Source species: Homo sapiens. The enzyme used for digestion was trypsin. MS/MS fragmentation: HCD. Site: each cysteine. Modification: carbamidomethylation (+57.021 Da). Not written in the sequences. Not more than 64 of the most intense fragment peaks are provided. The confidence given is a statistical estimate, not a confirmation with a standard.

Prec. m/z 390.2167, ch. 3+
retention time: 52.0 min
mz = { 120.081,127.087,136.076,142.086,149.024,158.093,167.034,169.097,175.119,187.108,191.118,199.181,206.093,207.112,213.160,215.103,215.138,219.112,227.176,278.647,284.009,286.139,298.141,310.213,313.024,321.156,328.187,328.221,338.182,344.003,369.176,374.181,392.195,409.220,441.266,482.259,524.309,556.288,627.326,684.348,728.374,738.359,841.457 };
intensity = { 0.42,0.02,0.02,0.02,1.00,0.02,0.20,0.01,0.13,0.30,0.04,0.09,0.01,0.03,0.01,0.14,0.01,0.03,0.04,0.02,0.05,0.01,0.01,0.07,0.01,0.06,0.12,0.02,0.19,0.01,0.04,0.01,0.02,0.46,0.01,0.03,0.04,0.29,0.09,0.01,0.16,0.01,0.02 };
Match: DVLLTAFAYR
Estimated probability: 0.99
Also possible: n/a
Intensity explained: 65%
Bonds covered: 8 of 9
Measured neutral mass: 1167.628 Da
Stretches of unproven order: D1-V2
Peak labels:
* 409.220 = y3
* 120.081 = immonium F
* 187.108 = a2
* 556.288 = y4
* 338.182 = y2
* 728.374 = y6
* 215.103 = b2
* 175.119 = y1
* 328.187 = b3
* 627.326 = y5
* 199.181 = LL-28 internal
* 310.213 = LLT-18 internal
* 321.156 = y2-17
* 191.118 = AF-28 internal
* 524.309 = b5-18
* 227.176 = LL internal
* 219.112 = AF internal
* 136.076 = immonium Y
* 392.195 = y3-17
* 158.093 = y1-17
* 278.647 = y4^2
* 841.457 = y7
* 328.221 = LLT internal
* 213.160 = VL internal
* 441.266 = b4
* 215.138 = LT internal